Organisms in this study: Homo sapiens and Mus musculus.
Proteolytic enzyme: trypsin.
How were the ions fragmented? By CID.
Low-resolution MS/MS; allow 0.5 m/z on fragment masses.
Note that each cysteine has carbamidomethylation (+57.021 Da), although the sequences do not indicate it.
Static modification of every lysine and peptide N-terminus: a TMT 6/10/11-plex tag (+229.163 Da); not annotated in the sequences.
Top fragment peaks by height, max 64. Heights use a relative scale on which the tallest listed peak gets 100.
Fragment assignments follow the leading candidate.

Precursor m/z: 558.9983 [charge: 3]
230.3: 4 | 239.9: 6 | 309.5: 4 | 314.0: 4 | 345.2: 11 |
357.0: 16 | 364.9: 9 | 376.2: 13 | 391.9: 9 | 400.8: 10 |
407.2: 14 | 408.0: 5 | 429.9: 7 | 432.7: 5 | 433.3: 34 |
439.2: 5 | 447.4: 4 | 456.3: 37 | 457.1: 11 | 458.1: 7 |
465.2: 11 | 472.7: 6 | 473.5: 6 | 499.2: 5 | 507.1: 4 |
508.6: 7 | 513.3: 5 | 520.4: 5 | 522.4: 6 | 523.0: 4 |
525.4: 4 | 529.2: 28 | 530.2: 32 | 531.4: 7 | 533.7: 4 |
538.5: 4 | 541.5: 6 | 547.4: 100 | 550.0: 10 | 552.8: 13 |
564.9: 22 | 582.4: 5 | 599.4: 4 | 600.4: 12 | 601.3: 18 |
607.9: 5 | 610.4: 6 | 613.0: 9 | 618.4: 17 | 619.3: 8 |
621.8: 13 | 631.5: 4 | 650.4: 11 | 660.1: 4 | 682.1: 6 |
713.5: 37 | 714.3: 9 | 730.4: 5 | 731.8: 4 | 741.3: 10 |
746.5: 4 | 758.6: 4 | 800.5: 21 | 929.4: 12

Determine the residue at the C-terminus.
Lysine [K].

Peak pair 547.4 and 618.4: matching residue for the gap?
The match is alanine (A): gap 71.0, residue mass 71.0.

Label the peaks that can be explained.
y1+ = 376.2, y2+ = 433.3, y3+ = 547.4, y4+ = 618.4, y5+ = 746.5, y8++ = 538.5, b4+ = 600.4, b5+ = 713.5, b6+ = 800.5, b6++ = 400.8, b7+ = 929.4, b7++ = 465.2, b10++ = 621.8, b11++ = 650.4, y4-NH3+ = 601.3, b4-H2O+ = 582.4, b6-H2O++ = 391.9, b7-H2O++ = 456.3, b10-H2O++ = 613.0, b9++ or y9-H2O++ = 564.9, y4+ isotope = 619.3, b5+ isotope = 714.3

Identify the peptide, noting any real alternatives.
  VISALSEQANGK - secure

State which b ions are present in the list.
b4, b5, b6, b7, b10 and b11.

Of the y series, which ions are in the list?
y1, y2, y3, y4, y5 and y8.